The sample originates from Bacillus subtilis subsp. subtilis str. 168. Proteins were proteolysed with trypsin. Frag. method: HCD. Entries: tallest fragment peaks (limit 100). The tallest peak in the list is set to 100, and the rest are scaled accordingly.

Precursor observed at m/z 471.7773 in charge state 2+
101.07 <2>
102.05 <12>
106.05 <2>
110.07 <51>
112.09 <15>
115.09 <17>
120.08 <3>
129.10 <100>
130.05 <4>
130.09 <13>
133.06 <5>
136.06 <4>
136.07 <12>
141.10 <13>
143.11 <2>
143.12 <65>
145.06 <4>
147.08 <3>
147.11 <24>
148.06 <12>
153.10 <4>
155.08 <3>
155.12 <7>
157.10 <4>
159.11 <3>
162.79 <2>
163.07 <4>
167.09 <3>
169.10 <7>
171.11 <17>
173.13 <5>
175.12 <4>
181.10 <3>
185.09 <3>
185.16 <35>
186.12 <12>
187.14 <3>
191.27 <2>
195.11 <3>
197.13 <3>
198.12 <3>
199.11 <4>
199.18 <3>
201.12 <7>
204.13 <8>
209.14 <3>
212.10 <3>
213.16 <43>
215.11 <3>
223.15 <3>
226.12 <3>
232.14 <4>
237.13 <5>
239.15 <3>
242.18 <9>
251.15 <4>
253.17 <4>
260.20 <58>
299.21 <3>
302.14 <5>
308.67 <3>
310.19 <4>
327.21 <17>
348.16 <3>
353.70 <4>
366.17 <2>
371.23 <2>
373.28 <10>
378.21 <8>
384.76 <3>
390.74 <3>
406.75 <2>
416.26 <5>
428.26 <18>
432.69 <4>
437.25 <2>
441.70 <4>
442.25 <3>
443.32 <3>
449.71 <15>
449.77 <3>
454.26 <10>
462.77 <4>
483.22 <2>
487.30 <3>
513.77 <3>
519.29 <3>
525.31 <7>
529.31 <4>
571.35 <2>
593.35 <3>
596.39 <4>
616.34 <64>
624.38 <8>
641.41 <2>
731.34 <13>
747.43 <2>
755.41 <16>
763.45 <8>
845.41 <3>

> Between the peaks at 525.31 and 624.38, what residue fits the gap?
Gap of 99.07 observed, consistent with residue mass 99.07 for valine (V).

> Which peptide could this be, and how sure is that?
GIRPTVRGS (prob. 0.99)

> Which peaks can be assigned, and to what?
143.12 is a2 | 616.34 is y6 | 171.11 is b2 | 327.21 is b3 | 755.41 is y7-17 | 112.09 is R-17 immonium | 763.45 is b7-17 | 624.38 is b6 | 378.21 is y7-17(2+) | 525.31 is b5 | 302.14 is y3-17 | 145.06 is y2-18 | 163.07 is y2 | 462.77 is prec-18(2+) | 596.39 is a6 | 310.19 is b3-17 | 153.10 is b2-18 | 299.21 is a3 | 390.74 is b7(2+) | 308.67 is y6(2+) | 519.29 is y5 | 106.05 is y1

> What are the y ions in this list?
y1, y2, y5 and y6.

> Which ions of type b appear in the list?
b2, b3, b5, b6 and b7.

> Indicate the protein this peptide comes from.
Large ribosomal subunit protein uL2 (rplB, P42919), residues 215 to 223.

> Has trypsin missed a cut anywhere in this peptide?
1 found, after R7.